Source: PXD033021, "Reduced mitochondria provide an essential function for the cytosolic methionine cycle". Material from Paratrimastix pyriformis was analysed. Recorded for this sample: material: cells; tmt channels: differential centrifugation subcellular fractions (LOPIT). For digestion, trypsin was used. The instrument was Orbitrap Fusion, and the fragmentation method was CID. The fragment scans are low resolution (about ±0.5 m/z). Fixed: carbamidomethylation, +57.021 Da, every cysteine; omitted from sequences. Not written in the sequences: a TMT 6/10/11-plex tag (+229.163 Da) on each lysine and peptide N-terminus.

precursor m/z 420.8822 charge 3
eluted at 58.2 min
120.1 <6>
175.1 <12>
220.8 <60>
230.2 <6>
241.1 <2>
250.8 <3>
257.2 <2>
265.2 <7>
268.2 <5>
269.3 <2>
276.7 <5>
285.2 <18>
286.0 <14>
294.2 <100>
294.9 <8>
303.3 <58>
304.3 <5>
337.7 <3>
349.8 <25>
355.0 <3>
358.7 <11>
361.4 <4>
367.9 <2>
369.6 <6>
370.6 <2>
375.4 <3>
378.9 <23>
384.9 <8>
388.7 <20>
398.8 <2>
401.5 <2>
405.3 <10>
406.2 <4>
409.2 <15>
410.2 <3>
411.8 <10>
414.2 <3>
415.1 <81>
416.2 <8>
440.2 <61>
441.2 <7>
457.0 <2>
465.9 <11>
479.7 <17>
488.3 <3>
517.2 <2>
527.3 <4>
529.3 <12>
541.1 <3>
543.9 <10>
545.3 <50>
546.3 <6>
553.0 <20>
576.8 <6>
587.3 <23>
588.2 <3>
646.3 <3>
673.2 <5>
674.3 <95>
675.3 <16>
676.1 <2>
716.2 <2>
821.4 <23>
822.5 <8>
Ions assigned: y1+ = 175.1, y2+ = 303.3, y3+ = 440.2, y3++ = 220.8, y4+ = 587.3, y4++ = 294.2, y5++ = 358.7, b2+ = 545.3, b3+ = 674.3, b4+ = 821.4, b5++ = 479.7, b6++ = 543.9, y2-H2O+ = 285.2, y5-H2O++ = 349.8, b2-H2O+ = 527.3, a2+ = 517.2, a3+ = 646.3, parent-H2O+++ = 415.1, imm(F) = 120.1, y3+ 13C = 441.2, b2+ 13C = 546.3, y4+ 13C = 588.2, b3+ 13C = 675.3, b4+ 13C = 822.5
Likeliest peptide: WEEFHQR, 0.99
Share of listed intensity explained: 73% | Cleavages seen: 5 of 6 | Protein match: 26S proteasome non-ATPase regulatory subunit 12 (PAPYR_10374, A0ABQ8U633) | Location: 371-377 | Observed mass: 1259.625 Da